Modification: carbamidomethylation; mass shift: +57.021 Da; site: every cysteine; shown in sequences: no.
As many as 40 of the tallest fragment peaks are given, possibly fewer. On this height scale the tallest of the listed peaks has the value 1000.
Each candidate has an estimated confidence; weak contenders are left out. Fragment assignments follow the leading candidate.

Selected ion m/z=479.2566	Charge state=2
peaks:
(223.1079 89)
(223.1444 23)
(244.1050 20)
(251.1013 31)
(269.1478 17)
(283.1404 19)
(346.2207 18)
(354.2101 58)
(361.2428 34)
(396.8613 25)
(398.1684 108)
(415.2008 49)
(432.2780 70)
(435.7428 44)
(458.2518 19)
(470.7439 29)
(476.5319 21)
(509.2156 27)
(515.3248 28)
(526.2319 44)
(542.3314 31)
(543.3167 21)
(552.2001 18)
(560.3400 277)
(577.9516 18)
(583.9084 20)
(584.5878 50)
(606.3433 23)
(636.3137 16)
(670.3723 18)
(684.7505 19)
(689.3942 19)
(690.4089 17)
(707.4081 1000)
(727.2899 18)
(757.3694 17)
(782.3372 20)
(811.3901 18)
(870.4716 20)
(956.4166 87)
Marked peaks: 361.2428 = y2 | 432.2780 = y3 | 560.3400 = y4 | 707.4081 = y5 | 354.2101 = y5++ | 870.4716 = y6 | 435.7428 = y6++ | 251.1013 = b2 | 398.1684 = b3 | 526.2319 = b4 | 811.3901 = b6 | 542.3314 = y4-H2O | 543.3167 = y4-NH3 | 223.1079 = a2 | 470.7439 = prec-NH3++
Candidates, best first:
1. SYFQAK[hydroxyisobutyryl]K, probability 0.80
2. SYFQAKK[hydroxyisobutyryl], probability 0.05
The peaks do not settle the modification site.
From protein: Na(+)/H(+) exchange regulatory cofactor NHE-RF3 (Pdzk1, Q9JIL4)
Taxon: Mus musculus

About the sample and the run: Species of origin: Mus musculus. Recorded for this sample: material: kidney. Digestion enzyme: trypsin. Acquired on timsTOF Pro. Multiply charged fragments may be listed at their singly charged m/z, since the data were charge-deconvoluted.